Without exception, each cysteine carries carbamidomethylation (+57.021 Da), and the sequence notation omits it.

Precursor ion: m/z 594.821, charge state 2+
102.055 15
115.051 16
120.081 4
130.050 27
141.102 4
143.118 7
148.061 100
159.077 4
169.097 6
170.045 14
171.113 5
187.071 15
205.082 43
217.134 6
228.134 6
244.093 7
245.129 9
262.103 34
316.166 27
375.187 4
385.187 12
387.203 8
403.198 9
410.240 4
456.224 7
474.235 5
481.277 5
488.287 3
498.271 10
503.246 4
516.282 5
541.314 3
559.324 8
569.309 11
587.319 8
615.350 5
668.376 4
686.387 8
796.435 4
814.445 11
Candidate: APFASIVAGIGGQ[+0.9840] - very strong, 99%
Modifications: deamidation on Q13 | Molecular formula: C54H85N13O17 | Theoretical neutral mass: 1187.6186 Da | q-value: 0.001 | Precursor neutral mass: 1187.627 Da | Order taken from the database: A1-P2, A8-G9
What each peak is: {"internal GG": 115.051, "immonium F": 120.081, "y1-H2O": 130.050, "a2": 141.102, "internal VA-CO": 143.118, "y1": 148.061, "internal AS": 159.077, "b2": 169.097, "internal VA": 171.113, "y2-H2O": 187.071, "y2": 205.082, "internal PF-CO": 217.134, "internal VAG": 228.134, "y3-H2O": 244.093, "internal PF": 245.129, "y3": 262.103, "b3": 316.166, "y4": 375.187, "b4": 387.203, "internal PFAS": 403.198, "b5-H2O": 456.224, "b5": 474.235, "y6": 503.246, "internal PFASI": 516.282, "a6": 559.324, "b6-H2O": 569.309, "b6": 587.319, "internal PFASIV": 615.350, "b7-H2O": 668.376, "b7": 686.387, "b9-H2O": 796.435, "b9": 814.445}

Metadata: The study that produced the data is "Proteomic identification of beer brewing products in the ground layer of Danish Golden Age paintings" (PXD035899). Sample details: material: painting ground layer (canvas). Protease for the digest: trypsin. Spectra were acquired by HCD fragmentation; the instrument was Q Exactive HF.